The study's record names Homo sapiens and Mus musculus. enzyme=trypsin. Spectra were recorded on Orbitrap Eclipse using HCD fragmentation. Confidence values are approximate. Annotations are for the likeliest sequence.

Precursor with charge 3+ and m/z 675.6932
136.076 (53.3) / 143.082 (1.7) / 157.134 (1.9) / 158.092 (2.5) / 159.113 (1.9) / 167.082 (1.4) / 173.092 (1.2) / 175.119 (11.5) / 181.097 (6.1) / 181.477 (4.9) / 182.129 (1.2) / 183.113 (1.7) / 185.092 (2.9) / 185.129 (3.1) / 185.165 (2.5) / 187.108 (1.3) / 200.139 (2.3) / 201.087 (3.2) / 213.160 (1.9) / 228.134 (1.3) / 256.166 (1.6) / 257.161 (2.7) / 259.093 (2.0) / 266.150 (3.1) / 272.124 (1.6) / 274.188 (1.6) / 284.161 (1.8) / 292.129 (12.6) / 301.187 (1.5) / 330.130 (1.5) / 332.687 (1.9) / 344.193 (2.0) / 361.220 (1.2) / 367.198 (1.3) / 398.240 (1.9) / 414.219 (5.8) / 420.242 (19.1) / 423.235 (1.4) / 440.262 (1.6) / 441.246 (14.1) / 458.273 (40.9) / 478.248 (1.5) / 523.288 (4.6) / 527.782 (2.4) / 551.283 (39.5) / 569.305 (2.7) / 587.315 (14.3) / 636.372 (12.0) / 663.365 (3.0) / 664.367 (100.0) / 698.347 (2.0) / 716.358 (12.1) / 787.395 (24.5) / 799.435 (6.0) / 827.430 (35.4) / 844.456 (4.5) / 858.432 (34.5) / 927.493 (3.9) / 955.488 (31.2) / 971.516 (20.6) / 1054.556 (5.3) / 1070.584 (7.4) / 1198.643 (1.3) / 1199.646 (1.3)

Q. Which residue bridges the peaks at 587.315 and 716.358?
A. The separation is 129.043, consistent with glutamate (E) at residue mass 129.043.

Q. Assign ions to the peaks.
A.
ion	m/z
y1	175.119
y2	274.188
y3	361.220
y4	458.273
y5	587.315
y6	716.358
y7	787.395
y8	858.432
y9	971.516
y10	1070.584
y11	1198.643
b1	420.242
b2	551.283
b3	664.367
b4	827.430
b5	955.488
b6	1054.556
y1-NH3	158.092
y2-NH3	257.161
y3-NH3	344.193
y4-H2O	440.262
y4-NH3	441.246
y5-H2O	569.305
y6-H2O	698.347
a2	523.288
a3	636.372
a4	799.435
a5	927.493
AA internal	143.082
LA-CO internal	157.134
SV-CO internal	159.113
PS-H2O internal	167.082
AE-CO internal	173.092
PS internal	185.092
LA internal	185.129
VL-CO internal	185.165
SV internal	187.108
QV-CO internal	200.139
AE internal	201.087
VL internal	213.160
QV internal	228.134
LAA internal	256.166
EE internal	259.093
PSV-H2O internal	266.150
AAE internal	272.124
PSV internal	284.161
YQ internal	292.129
AEE internal	330.130
imm Y	136.076
y11 13C	1199.646

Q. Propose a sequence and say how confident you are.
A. (tmtpro)-DMLYQVLAAEEPSVR
ID confidence: 0.99